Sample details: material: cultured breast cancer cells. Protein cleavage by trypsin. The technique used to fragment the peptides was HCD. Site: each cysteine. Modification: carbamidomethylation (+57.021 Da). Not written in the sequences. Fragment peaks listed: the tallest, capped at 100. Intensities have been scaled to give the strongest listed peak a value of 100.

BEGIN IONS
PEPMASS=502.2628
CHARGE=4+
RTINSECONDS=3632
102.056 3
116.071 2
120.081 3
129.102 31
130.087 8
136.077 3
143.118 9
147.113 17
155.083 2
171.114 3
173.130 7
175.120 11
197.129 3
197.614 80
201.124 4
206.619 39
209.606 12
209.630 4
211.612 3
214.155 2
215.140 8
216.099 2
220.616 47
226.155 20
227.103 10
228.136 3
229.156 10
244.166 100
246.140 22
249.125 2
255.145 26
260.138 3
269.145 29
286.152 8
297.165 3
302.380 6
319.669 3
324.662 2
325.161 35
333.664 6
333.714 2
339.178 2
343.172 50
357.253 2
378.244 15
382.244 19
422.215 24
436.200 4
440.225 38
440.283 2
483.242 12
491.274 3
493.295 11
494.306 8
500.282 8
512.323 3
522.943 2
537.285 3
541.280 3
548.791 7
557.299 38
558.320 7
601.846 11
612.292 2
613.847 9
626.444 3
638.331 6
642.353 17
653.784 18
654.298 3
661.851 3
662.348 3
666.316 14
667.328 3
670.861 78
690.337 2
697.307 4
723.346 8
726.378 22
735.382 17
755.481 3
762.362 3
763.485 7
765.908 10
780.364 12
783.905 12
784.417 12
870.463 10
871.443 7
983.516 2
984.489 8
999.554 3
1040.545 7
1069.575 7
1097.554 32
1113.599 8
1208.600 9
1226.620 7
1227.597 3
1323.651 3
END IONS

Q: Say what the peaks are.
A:
147.113  y1+
244.166  y2+
357.253  y3+
626.444  y5+
755.481  y6+
378.244  y6++
999.554  y8+
500.282  y8++
1113.599  y9+
557.299  y9++
613.847  y10++
642.353  y11++
670.861  y12++
735.382  y13++
783.905  y14++
522.943  y14+++
286.152  b2+
343.172  b3+
440.225  b4+
220.616  b4++
537.285  b5+
269.145  b5++
666.316  b6+
333.664  b6++
723.346  b7+
780.364  b8+
129.102  y1-H2O+
130.087  y1-NH3+
226.155  y2-H2O+
491.274  y8-H2O++
548.791  y9-NH3++
661.851  y12-H2O++
662.348  y12-NH3++
726.378  y13-H2O++
325.161  b3-H2O+
422.215  b4-H2O+
211.612  b4-H2O++
260.138  b5-H2O++
324.662  b6-H2O++
762.362  b8-H2O+
102.056  a1+
638.331  a6+
143.118  internal GL-CO
155.083  internal GP
171.114  internal GL
227.103  internal PE
228.136  internal LN
512.323  internal ERLL

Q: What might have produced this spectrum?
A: ERGPPEGGLNEDERLLPK [99%]

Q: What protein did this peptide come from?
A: Tyrosine-protein kinase ABL1 (ABL1, P00519), residues 576 to 593.

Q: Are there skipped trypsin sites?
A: missed=2; after R2 and R14.